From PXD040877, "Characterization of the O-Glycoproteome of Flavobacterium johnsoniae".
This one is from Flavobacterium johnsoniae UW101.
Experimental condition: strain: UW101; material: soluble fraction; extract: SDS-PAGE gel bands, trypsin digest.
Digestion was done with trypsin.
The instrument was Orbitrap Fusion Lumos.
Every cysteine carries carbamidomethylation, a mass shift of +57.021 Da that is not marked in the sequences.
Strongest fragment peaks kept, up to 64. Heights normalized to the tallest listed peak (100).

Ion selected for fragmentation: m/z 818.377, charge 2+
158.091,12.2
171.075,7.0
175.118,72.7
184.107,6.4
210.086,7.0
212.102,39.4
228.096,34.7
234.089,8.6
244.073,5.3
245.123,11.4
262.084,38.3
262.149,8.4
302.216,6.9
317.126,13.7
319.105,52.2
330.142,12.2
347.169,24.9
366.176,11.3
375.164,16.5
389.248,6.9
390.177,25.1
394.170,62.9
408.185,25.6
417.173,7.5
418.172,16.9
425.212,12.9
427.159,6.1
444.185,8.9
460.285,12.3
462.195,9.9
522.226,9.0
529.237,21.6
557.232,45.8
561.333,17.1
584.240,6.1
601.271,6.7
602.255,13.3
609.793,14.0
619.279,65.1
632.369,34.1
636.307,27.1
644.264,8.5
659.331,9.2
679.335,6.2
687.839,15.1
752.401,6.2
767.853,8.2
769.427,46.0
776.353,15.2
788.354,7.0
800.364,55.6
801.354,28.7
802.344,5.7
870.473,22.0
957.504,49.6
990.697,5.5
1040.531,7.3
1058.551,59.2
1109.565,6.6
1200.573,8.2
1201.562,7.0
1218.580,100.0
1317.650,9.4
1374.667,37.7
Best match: no confident match
Precursor neutral mass: 1634.739 Da